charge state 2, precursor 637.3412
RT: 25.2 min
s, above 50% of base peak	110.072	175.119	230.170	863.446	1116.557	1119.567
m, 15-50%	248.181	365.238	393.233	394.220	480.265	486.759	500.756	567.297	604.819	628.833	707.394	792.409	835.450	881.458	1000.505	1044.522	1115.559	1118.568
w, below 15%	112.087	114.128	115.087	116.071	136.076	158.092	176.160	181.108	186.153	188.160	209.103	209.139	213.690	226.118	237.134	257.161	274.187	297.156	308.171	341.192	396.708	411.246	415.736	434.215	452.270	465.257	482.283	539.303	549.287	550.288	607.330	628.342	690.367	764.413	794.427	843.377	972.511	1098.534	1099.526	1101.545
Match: (tmt)-YSSPQAHVR, probability 0.99
Calculated monoisotopic mass: 1272.6778 Da | Cleavages seen: 7 of 8 | Protein: Titin (TTN, A0A5F5PKC5) | Residues: 33032-33040 | Organism: Equus caballus | Neutral mass: 1272.668 Da
Peak assignments: 175.119 y1; 274.187 y2; 411.246 y3; 482.283 y4; 707.394 y6; 794.427 y7; 881.458 y8; 393.233 b1; 480.265 b2; 567.297 b3; 792.409 b5; 863.446 b6; 1000.505 b7; 500.756 b7^2+; 550.288 b8^2+; 158.092 y1-NH3; 257.161 y2-NH3; 394.220 y3-NH3; 465.257 y4-NH3; 690.367 y6-NH3; 549.287 b3-H2O; 365.238 a1; 452.270 a2; 539.303 a3; 764.413 a5; 835.450 a6; 972.511 a7; 628.342 precursor-H2O^2+; 628.833 precursor-NH3^2+; 181.108 int. AH-CO; 209.103 int. AH; 209.139 int. HV-CO; 226.118 int. PQ; 237.134 int. HV; 297.156 int. PQA; 308.171 int. AHV; 434.215 int. PQAH; 110.072 imm. H; 112.087 imm. R-NH3; 136.076 imm. Y; 230.170 tag ion

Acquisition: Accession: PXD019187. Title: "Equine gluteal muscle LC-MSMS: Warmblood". The material is from Equus caballus. Proteins were proteolysed with trypsin. Acquired on Q Exactive HF.